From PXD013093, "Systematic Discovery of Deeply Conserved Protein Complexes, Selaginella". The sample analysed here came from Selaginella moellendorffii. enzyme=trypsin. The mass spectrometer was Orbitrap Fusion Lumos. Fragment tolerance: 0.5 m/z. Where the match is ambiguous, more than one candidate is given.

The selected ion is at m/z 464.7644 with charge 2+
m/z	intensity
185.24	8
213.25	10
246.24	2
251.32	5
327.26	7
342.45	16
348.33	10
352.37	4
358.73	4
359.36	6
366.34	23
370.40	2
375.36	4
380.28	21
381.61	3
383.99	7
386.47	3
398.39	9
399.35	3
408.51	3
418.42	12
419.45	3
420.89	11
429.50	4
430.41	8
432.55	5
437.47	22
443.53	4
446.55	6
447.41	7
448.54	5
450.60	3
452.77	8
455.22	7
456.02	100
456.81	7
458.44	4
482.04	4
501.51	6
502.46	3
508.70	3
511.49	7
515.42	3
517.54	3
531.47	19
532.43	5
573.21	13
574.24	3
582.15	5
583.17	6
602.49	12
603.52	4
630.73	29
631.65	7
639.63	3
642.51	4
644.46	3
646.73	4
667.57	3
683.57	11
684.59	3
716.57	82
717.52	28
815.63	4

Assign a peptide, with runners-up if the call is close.
IVNAIQDR (confidence 99%)

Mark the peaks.
418.42: y3 | 531.47: y4 | 602.49: y5 | 716.57: y6 | 815.63: y7 | 213.25: b2 | 327.26: b3 | 398.39: b4 | 511.49: b5 | 639.63: b6 | 380.28: b4-H2O | 185.24: a2 | 370.40: a4 | 456.02: prec-H2O(2+) | 399.35: b4+i | 419.45: y3+i | 532.43: y4+i | 603.52: y5+i | 717.52: y6+i

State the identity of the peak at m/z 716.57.
The peak at m/z 716.57 is assigned to y6, which represents the last 6 residues (NAIQDR), charge 1+.